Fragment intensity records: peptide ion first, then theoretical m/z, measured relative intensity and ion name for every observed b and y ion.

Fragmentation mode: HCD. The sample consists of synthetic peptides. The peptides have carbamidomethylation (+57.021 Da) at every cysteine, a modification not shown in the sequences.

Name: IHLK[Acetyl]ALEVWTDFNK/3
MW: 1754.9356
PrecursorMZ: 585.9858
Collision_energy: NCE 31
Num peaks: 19
147.113 5 y1
251.150 9 b2
261.156 9 y2
267.674 6 b4(2+)
303.192 6 b5(2+)
359.734 6 b6(2+)
364.234 8 b3
408.224 17 y3
424.255 7 b7(2+)
523.251 19 y4
534.340 25 b4
605.377 65 b5
624.299 72 y5
718.461 55 b6
810.378 100 y6
847.504 65 b7
909.446 31 y7
946.572 32 b8
1038.489 9 y8

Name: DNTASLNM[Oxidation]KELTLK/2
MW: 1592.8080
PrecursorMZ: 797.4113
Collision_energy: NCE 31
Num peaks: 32
147.113 61 y1
230.077 100 b2
260.197 66 y2
331.125 90 b3
361.245 60 y3
402.162 27 b4
474.329 46 y4
489.194 24 b5
496.776 6 y8(2+)
553.318 12 y9(2+)
560.751 7 b10(2+)
596.834 50 y10(2+)
602.278 6 b6
603.371 32 y5
617.293 4 b11(2+)
632.352 46 y11(2+)
667.816 9 b12(2+)
682.876 54 y12(2+)
716.321 6 b7
724.359 2 b13(2+)
739.898 39 y13(2+)
863.356 7 b8
878.502 19 y7
992.544 73 y8
1105.629 38 y9
1120.494 19 b10
1192.661 85 y10
1233.578 14 b11
1263.698 40 y11
1334.626 11 b12
1364.745 11 y12
1447.710 3 b13

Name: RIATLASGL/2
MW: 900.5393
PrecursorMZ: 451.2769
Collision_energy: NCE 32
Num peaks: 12
132.102 85 y1
189.123 78 y2
270.192 6 b2
276.155 22 y3
341.230 5 b3
347.193 2 y4
357.219 3 b7(2+)
442.277 47 b4
555.361 80 b5
626.398 100 b6
713.430 58 b7
770.452 75 b8

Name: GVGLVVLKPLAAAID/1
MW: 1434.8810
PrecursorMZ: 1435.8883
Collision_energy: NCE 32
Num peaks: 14
214.119 18 b3
327.203 67 b4
426.271 100 b5
525.340 46 b6
638.424 22 b7
670.377 18 y7
766.519 7 b8
798.472 26 y8
863.571 8 b9
911.556 6 y9
976.655 6 b10
1047.693 8 b11
1118.730 8 b12
1302.851 6 b14

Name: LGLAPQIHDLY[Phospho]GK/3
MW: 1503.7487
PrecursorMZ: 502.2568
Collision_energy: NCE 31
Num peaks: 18
147.113 4 y1
171.113 19 b2
204.134 5 y2
284.197 8 b3
355.234 1 b4
406.671 2 y6(2+)
447.164 7 y3
463.213 2 y7(2+)
527.242 3 y8(2+)
560.248 7 y4
575.768 100 y9(2+)
611.287 28 y10(2+)
667.829 3 y11(2+)
675.275 10 y5
696.340 16 y12(2+)
812.334 21 y6
925.418 14 y7
1150.529 10 y9

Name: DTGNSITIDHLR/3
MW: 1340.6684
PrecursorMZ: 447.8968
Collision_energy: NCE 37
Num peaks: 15
175.119 33 y1
213.135 7 y3(2+)
217.082 15 b2
270.648 5 y4(2+)
288.203 15 y2
377.714 16 y6(2+)
425.262 100 y3
434.256 3 y7(2+)
475.178 1 b5
477.772 2 y8(2+)
540.289 63 y4
653.373 35 y5
754.421 94 y6
867.505 12 y7
954.537 7 y8

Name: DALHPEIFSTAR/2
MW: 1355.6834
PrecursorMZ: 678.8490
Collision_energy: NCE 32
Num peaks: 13
175.119 6 y1
187.071 4 b2
300.155 1 b3
434.236 2 y4
437.214 23 b4
460.745 5 y8(2+)
529.275 17 y9(2+)
581.304 4 y5
621.336 4 y11(2+)
694.388 6 y6
823.431 5 y7
920.484 100 y8
1057.542 6 y9

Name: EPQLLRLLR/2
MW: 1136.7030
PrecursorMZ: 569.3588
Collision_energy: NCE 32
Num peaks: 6
175.119 14 y1
288.203 2 y2
401.287 3 y3
456.311 1 y7(2+)
504.837 100 y8(2+)
963.599 5 b8

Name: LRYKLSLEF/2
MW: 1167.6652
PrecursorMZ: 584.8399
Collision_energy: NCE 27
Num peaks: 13
166.086 42 y1
270.192 4 b2
295.129 17 y2
381.237 5 b6(2+)
437.779 17 b7(2+)
495.245 5 y4
502.300 100 b8(2+)
561.351 14 b4
674.435 25 b5
761.467 18 b6
874.551 53 b7
899.487 5 y7
1003.594 11 b8

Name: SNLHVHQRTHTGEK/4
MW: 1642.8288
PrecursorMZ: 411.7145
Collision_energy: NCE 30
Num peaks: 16
147.113 42 y1
202.082 59 b2
333.177 22 y3
365.188 20 y9(3+)
398.211 17 y10(3+)
434.225 27 y4
443.897 100 y11(3+)
452.225 6 b4
478.749 23 y8(2+)
481.592 41 y12(3+)
519.606 10 y13(3+)
547.279 90 y9(2+)
596.813 94 y10(2+)
656.337 10 b11(2+)
665.342 34 y11(2+)
956.491 9 y8

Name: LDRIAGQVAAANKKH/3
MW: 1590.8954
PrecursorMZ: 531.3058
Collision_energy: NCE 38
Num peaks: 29
156.077 69 y1
229.118 2 b2
263.658 3 y4(2+)
284.172 14 y2
285.174 2 b5(2+)
299.177 10 y5(2+)
313.685 2 b6(2+)
334.696 13 y6(2+)
370.214 12 y7(2+)
377.714 21 b7(2+)
385.219 16 b3
412.267 9 y3
419.748 3 y8(2+)
427.248 8 b8(2+)
462.767 2 b9(2+)
498.303 6 b4
526.310 15 y4
569.341 14 b5
597.347 17 y5
626.362 24 b6
668.384 24 y6
739.421 23 y7
754.421 100 b7
838.489 4 y8
853.489 15 b8
924.526 7 b9
995.563 3 b10
1066.600 2 b11
1180.643 2 b12

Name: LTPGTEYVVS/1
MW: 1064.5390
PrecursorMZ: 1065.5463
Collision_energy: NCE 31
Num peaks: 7
205.118 9 y2
215.139 4 b2
599.304 15 b6
762.367 28 b7
851.415 100 y8
861.435 28 b8
960.504 7 b9